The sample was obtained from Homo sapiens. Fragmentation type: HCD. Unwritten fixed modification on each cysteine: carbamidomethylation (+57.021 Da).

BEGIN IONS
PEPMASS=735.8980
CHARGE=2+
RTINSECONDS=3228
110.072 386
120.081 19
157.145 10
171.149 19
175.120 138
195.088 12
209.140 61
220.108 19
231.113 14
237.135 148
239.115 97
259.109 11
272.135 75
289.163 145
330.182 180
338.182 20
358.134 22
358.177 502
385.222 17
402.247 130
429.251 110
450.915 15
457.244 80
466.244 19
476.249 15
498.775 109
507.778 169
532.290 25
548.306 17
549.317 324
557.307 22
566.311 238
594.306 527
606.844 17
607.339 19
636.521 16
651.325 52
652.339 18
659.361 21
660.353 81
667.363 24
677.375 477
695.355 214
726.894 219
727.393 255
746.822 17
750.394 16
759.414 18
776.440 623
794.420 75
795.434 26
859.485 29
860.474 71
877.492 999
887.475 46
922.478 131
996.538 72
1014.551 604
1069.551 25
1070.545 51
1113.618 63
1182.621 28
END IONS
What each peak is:
  175.12 y1
  289.16 y2
  402.25 y3
  549.32 y4
  677.38 y5
  776.44 y6
  877.49 y7
  1014.55 y8
  507.78 y8^2
  1113.62 y9
  557.31 y9^2
  606.84 y10^2
  259.11 b2
  358.18 b3
  457.24 b4
  594.31 b5
  695.36 b6
  794.42 b7
  922.48 b8
  1069.55 b9
  1182.62 b10
  272.14 y2-NH3
  385.22 y3-NH3
  532.29 y4-NH3
  660.35 y5-NH3
  759.41 y6-NH3
  859.49 y7-H2O
  860.47 y7-NH3
  996.54 y8-H2O
  498.78 y8-H2O^2
  548.31 y9-H2O^2
  231.11 a2
  330.18 a3
  429.25 a4
  566.31 a5
  667.36 a6
  726.89 precursor-H2O^2
  727.39 precursor-NH3^2
  209.14 int VH-CO
  237.14 int VH
  239.12 int HT
  338.18 int VHT
  466.24 int HTVQ
  476.25 int TVQF
  110.07 imm(H)
  120.08 imm(F)
Candidates:
  (-17.03)-QFVVHTVQFLNR 99%
Mods: cyclisation to pyroglutamate on the N-terminus
Calculated monoisotopic mass: 1469.7779 Da
Explained intensity: 95%
Source protein: WASH complex subunit 3 (WASHC3, Q9Y3C0)
Protein's organism: Homo sapiens
Measured neutral mass: 1469.781 Da
Residues the ladder does not order: Q1-F2